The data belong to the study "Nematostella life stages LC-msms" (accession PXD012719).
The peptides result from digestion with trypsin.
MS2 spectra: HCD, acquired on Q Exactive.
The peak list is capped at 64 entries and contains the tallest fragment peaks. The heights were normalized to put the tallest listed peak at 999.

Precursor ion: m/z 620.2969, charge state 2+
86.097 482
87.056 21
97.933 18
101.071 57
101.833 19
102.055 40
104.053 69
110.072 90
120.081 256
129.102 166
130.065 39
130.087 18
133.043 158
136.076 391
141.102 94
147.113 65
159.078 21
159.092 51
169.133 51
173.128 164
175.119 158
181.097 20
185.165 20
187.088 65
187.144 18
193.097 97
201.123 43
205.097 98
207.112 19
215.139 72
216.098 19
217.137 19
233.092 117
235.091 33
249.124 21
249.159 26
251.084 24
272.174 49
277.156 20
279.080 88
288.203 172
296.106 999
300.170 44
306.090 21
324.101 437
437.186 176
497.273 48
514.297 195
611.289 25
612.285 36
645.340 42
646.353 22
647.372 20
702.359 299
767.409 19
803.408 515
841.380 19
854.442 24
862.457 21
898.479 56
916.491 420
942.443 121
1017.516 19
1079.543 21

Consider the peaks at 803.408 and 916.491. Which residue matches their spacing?
Subtraction gives 113.083, which matches the residue mass of leucine or isoleucine (L/I) (113.084).

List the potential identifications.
{"C[Carbamidomethyl]YLTGMPELR": 0.99}

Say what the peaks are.
L/I immonium at 86.097 | E immonium at 102.055 | M immonium at 104.053 | a1 at 133.043 | Y immonium at 136.076 | internal-TG at 159.078 | y1 at 175.119 | internal-LT-CO at 187.144 | internal-LT at 215.139 | internal-YL-CO at 249.159 | internal-YL at 277.156 | y2 at 288.203 | a2 at 296.106 | b2-H2O at 306.090 | b2 at 324.101 | b3 at 437.186 | y4-NH3 at 497.273 | y4 at 514.297 | p-H2O²⁺ at 611.289 | y5 at 645.340 | y6 at 702.359 | y7 at 803.408 | y8-H2O at 898.479 | y8 at 916.491

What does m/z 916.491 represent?
The peak at m/z 916.491 belongs to y8, i.e. the last 8 residues (LTGMPELR), charge 1+.